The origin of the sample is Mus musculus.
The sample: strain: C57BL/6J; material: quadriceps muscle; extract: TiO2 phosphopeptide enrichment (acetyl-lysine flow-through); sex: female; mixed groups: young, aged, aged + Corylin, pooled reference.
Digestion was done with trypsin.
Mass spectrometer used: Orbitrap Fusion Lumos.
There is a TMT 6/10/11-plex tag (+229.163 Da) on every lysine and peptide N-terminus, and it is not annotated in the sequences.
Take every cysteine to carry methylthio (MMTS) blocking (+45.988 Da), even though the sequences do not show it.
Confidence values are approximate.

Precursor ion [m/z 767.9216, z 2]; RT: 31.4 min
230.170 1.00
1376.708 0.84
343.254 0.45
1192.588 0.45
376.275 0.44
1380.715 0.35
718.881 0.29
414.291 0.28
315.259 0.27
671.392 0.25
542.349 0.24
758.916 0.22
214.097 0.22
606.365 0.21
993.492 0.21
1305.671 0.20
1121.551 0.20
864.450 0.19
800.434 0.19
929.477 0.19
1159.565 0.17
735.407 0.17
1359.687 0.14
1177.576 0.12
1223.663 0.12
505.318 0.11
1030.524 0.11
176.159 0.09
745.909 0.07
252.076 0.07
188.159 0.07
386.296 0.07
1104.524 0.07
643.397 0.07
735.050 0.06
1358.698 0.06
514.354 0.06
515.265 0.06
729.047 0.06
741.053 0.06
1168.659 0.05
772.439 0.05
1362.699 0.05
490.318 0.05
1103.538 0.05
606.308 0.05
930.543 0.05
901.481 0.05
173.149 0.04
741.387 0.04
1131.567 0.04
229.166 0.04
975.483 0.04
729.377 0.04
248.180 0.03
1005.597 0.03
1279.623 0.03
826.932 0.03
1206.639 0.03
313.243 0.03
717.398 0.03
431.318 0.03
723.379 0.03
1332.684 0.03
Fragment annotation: y1 (376.275); y2 (505.318); y3 (606.365); y4 (735.407); y5 (864.450); y6 (993.492); y7 (1121.551); y8 (1192.588); b1 (343.254); b2 (414.291); b3 (542.349); b4 (671.392); b5 (800.434); b6 (929.477); b7 (1030.524); b8 (1159.565); y4-H2O (717.398); y6-H2O (975.483); y7-H2O (1103.538); y7-NH3 (1104.524); a1 (315.259); a2 (386.296); a3 (514.354); a4 (643.397); a5 (772.439); a6 (901.481); a8 (1131.567); precursor-H2O(2+) (758.916); cleaved tag (230.170)
Candidate peptides:
1) LAQEEETEK - 99%
Molecular formula: C60[13C]8H113N13[15N]2O24; Theoretical neutral mass: 1533.8292 Da; Cleavages seen: 8 of 8; Measured neutral mass: 1533.829 Da